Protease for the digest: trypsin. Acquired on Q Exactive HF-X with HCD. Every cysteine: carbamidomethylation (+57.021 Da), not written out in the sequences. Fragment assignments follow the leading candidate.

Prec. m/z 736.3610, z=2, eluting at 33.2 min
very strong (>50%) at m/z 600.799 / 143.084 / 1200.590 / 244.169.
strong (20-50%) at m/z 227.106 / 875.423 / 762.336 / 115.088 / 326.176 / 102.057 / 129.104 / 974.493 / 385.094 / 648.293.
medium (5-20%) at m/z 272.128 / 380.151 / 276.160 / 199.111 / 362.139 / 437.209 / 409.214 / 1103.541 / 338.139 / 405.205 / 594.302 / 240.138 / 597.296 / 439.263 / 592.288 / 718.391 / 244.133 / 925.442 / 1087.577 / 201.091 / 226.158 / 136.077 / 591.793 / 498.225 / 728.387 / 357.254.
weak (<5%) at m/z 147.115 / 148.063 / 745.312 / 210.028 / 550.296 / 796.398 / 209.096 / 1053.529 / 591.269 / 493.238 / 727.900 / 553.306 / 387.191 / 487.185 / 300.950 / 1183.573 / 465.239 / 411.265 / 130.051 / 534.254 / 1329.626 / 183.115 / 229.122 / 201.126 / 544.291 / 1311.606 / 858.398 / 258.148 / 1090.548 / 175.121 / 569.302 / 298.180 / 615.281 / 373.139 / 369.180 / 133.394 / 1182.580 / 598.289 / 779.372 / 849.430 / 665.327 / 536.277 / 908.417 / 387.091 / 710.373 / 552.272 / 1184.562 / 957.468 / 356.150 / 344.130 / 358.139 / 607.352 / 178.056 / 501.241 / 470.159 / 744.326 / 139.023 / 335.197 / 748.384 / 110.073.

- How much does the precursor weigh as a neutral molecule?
  (m/z − 1.00728) × 2 = 1470.707 Da.

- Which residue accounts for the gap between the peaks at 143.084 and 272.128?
  Observed 129.044, residue mass 129.043, matched to glutamate (E).

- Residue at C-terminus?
  Glutamate, written E.

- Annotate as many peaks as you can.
  * 102.06 = Imm-E
* 115.09 = a2+
* 130.05 = y1-H2O+
* 143.08 = b2+
* 148.06 = y1+
* 199.11 = internal-EP-CO
* 201.09 = internal-AE
* 201.13 = internal-EV-CO
* 209.10 = internal-EP-H2O
* 227.11 = internal-EP
* 229.12 = internal-EV
* 244.13 = a3+
* 258.15 = y2-H2O+
* 272.13 = b3+
* 276.16 = y2+
* 326.18 = internal-PEV
* 338.14 = internal-EPE-H2O
* 356.15 = internal-EPE
* 358.14 = internal-NGGE
* 369.18 = b4+
* 373.14 = internal-GGEE
* 387.19 = y3-H2O+
* 405.21 = y3+
* 439.26 = internal-PEVI
* 498.23 = b5+
* 552.27 = y10++
* 553.31 = internal-PEVIN
* 569.30 = a6+
* 591.27 = y5+
* 591.79 = y11-H2O++
* 592.29 = y11-NH3++
* 597.30 = b6+
* 600.80 = y11++
* 648.29 = y6+
* 665.33 = y12++
* 744.33 = y7-H2O+
* 745.31 = y7-NH3+
* 762.34 = y7+
* 858.40 = y8-NH3+
* 875.42 = y8+
* 957.47 = y9-NH3+
* 974.49 = y9+
* 1103.54 = y10+
* 1182.58 = y11-H2O+
* 1183.57 = y11-NH3+
* 1200.59 = y11+
* 1329.63 = y12+

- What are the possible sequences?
  AAEPEVINGGEEKE (very strong, 99%)

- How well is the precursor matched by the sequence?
  The expected m/z is 736.3492, making the error +16.0 ppm.